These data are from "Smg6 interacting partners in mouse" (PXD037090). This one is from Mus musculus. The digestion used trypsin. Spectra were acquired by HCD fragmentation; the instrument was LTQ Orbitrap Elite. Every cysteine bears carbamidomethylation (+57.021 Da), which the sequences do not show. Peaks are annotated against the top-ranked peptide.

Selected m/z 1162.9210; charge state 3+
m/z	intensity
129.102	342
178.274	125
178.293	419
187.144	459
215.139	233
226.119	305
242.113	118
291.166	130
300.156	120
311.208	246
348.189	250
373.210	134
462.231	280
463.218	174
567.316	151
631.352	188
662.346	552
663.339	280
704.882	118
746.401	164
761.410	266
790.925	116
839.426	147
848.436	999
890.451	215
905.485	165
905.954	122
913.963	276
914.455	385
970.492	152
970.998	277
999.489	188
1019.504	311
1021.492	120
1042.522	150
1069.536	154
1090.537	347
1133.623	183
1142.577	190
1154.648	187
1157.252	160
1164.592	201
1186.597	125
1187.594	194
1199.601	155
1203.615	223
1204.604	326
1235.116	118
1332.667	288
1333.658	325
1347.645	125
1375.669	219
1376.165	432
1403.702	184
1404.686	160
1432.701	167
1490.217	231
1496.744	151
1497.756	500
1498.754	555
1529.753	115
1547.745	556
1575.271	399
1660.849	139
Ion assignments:
y3 +SGK	291.166
y4 +G	348.189
y5 +N	462.231
y7 +SL	662.346
y8 +V	761.410
y9 +E	890.451
y10 +E	1019.504
y11 +A	1090.537
y12 +L	1203.615
y13 +E	1332.667
y14 +A	1403.702
y16 +GS	1547.745
y17 +L	1660.849
b2 +TI	215.139
b4 +GT	373.210
b11	1133.623
b11²⁺	567.316
b12²⁺ +Q	631.352
b13²⁺ +F	704.882
b15²⁺ +TA	790.925
b16²⁺ +D	848.436
b17²⁺ +M	913.963
b18²⁺ +L	970.492
b20²⁺ +GS	1042.522
b22²⁺ +AE	1142.577
y1-H2O	129.102
y12-NH3	1186.597
y16-H2O	1529.753
b14-H2O²⁺	746.401
b16-H2O²⁺	839.426
b21-NH3²⁺	1069.536
b27-NH3²⁺	1404.686
a2	187.144
parent-NH3³⁺	1157.252
b18²⁺ isotope	970.998
Call: TIGTKPVAHIDQFTADMLGSAELAEEVSLNGSGK (confident)
Modifications: none
Chemical formula: C150H244N40O53S
Calculated mass: 3485.7348 Da
Precursor mass error: +1.8 ppm
Matched intensity: 55%
Backbone bonds with an ion: 20 of 33
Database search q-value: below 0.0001
Source protein: T-complex protein 1 subunit delta (Cct4, P80315)
Protein positions: 339-372